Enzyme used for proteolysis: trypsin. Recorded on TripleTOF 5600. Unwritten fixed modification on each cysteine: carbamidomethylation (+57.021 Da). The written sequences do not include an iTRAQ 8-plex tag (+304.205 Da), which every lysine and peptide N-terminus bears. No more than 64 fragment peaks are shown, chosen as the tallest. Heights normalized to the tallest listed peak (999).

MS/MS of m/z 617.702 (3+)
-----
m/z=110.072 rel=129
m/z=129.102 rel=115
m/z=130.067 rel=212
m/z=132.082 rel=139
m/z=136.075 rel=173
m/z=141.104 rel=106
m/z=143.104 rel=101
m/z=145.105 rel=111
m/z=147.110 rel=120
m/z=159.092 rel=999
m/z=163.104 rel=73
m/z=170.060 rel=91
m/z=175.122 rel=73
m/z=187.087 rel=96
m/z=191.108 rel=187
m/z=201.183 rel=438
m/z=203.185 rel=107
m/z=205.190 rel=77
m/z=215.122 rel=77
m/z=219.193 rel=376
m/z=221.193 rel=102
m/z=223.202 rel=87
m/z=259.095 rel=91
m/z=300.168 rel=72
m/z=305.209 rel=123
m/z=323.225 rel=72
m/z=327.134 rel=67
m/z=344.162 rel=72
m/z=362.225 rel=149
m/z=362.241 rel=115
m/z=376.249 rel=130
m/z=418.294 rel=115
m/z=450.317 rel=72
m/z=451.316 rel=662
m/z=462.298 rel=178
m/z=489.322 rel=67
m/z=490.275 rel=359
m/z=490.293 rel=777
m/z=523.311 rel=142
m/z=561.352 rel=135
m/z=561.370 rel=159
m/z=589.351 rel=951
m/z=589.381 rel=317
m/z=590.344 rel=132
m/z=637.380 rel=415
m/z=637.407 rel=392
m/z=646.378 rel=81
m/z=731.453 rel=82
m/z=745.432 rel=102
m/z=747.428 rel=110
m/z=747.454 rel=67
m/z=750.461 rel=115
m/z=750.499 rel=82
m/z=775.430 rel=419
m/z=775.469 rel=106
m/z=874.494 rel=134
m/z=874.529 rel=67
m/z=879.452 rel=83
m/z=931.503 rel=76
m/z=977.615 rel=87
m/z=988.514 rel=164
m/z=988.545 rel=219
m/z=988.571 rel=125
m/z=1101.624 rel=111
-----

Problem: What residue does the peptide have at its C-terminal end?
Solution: Residue: lysine (K).

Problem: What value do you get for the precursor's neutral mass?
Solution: The neutral mass is 1850.084 Da, from (m/z − 1.00728) × 3.

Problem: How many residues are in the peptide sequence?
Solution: Peptide length = 11 residues.

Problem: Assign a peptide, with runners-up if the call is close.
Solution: GQVWVGGLLWK [99%]

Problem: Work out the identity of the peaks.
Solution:
  159.092 immonium W
  300.168 internal-LW
  305.209 intact tag
  362.241 b1
  451.316 y1
  462.298 a2
  490.293 b2
  561.370 a3
  589.351 b3
  637.407 y2
  745.432 y10²⁺
  775.430 b4
  874.494 b5
  977.615 y6
  988.545 b7
  1101.624 b8

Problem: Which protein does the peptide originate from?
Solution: Selenium-binding protein (Ahy_B03g068764, A0A445AAR7), residues 369 to 379 (other genes whose proteins hold it: 1).

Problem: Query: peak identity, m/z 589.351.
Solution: m/z 589.351 corresponds to b3, i.e. the first 3 residues (GQV), charge 1+.

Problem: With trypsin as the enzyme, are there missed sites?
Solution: None present.